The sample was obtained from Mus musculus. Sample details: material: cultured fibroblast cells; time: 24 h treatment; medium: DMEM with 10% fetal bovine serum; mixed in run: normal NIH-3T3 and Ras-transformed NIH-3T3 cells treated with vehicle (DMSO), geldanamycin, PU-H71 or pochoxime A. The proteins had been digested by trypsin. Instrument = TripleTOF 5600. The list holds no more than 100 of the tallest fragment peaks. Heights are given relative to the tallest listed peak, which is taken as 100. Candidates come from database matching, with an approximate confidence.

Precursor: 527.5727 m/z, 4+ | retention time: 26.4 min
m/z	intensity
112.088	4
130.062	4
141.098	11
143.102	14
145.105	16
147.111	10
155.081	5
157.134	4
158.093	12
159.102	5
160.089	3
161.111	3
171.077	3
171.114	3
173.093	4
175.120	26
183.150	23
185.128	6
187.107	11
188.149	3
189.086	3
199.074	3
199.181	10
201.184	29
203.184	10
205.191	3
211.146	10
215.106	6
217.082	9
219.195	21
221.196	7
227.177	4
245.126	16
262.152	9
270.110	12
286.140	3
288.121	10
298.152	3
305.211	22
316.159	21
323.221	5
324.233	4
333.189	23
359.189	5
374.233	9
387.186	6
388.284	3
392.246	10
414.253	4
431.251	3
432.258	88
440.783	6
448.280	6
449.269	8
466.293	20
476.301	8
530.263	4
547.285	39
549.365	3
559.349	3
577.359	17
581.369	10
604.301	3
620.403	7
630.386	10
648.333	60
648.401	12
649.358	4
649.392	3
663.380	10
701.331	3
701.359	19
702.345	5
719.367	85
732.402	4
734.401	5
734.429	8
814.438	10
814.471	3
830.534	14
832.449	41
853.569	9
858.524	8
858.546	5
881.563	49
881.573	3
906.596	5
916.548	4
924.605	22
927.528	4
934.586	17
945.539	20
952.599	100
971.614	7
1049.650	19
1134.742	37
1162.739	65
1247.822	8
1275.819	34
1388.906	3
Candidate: [+304.2054]-SGK[+304.2054]APILIATDVASR, 99%
Theoretical neutral mass: 2106.2622 Da
Error: -0.2 ppm
Cleavages seen: 14 of 14
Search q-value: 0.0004
Protein match: Probable ATP-dependent RNA helicase DDX17 (Ddx17, Q501J6)
Protein positions: 387-401
Observed mass: 2106.262 Da
Fragment annotation: imm(R-NH3) = 112.088 | int AT-H2O = 155.081 | int IA-CO = 157.134 | y1-NH3+ = 158.093 | int VA = 171.114 | int AT = 173.093 | y1+ = 175.120 | int PI-CO = 183.150 | int IA = 185.128 | int TD-CO = 189.086 | int TD-H2O = 199.074 | int IL-CO = 199.181 | int PI = 211.146 | int TD = 217.082 | int IL = 227.177 | y2-NH3+ = 245.126 | y2+ = 262.152 | int ATD-H2O = 270.110 | int DVA = 286.140 | int ATD = 288.121 | tag ion = 305.211 | y3-NH3+ = 316.159 | y3+ = 333.189 | int ATDV = 387.186 | b1+ = 392.246 | y4-H2O+ = 414.253 | b2-H2O+ = 431.251 | y4+ = 432.258 | b2+ = 449.269 | y5-NH3+ = 530.263 | y5+ = 547.285 | y6+ = 648.333 | y7-H2O+ = 701.359 | y7-NH3+ = 702.345 | y7+ = 719.367 | y8-H2O+ = 814.438 | y8+ = 832.449 | a3+ = 853.569 | y14++ = 858.524 | b3+ = 881.563 | a4+ = 924.605 | y9-H2O+ = 927.528 | b4-H2O+ = 934.586 | y9+ = 945.539 | b4+ = 952.599 | b5+ = 1049.650 | a6+ = 1134.742 | b6+ = 1162.739 | b7+ = 1275.819 | b8+ = 1388.906